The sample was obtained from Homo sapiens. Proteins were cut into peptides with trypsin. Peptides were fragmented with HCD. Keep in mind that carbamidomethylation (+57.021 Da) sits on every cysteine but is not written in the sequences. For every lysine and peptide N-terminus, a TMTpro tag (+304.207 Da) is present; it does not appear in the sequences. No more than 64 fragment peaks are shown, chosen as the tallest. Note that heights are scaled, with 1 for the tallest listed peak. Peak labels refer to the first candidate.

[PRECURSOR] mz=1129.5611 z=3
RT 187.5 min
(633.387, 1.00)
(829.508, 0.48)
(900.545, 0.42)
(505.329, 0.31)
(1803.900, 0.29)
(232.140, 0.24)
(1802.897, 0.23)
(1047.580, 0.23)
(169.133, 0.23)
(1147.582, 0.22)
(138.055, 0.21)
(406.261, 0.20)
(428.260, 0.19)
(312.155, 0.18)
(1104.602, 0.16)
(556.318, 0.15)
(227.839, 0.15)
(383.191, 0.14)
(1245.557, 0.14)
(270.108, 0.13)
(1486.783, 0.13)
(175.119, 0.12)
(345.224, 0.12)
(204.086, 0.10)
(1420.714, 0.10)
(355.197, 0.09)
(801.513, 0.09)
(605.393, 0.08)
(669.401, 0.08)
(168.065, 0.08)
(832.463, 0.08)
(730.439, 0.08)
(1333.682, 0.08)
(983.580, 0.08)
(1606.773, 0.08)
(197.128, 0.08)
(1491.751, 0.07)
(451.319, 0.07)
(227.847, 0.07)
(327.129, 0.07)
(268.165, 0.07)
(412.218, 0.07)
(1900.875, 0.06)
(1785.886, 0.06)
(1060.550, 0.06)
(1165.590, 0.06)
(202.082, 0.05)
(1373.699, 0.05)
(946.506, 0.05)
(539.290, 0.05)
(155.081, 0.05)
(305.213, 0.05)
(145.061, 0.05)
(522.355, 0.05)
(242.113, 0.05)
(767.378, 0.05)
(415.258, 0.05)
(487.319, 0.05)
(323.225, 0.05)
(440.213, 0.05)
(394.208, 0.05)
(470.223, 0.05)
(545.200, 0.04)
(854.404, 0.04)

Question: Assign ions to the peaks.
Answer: 175.119 y1 +R; 232.140 y2 +G; 345.224 y3 +L; 767.378 y6 +IQT(+79.97); 1245.557 y10; 1900.875 y17; 406.261 b1 +T; 505.329 b2 +V; 633.387 b3 +Q; 730.439 b4 +P; 829.508 b5 +V; 900.545 b6 +A; 1047.580 b7 +M(+15.99); 1104.602 b8 +G; 1373.699 b11 +PDG; 1486.783 b12 +L; 428.260 y4-H3PO4; 556.318 y5-H3PO4; 669.401 y6-H3PO4; 832.463 y7-H3PO4; 946.506 y8-H3PO4; 1060.550 y9-H3PO4; 1147.582 y10-H3PO4; 1333.682 y12-H3PO4; 1420.714 y13-H3PO4; 1491.751 y14-H3PO4; 1606.773 y15-H3PO4; 1802.897 y17-H3PO4; 487.319 b2-H2O; 983.580 b7-CH4SO; 605.393 a3; 801.513 a5; 155.081 GP internal; 169.133 PV-CO internal; 197.128 PV internal; 202.082 SN internal; 268.165 PVA internal; 270.108 GPD internal; 312.155 PVD internal; 327.129 GPDG internal; 383.191 PDGL internal; 470.223 PVDAS internal; 305.213 tag ion; 1803.900 y17-H3PO4 13C

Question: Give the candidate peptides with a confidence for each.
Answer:
1. TVQPVAM(+15.99)GPDGLPVDASSVSNNYIQT(+79.97)LGR | secure, 99%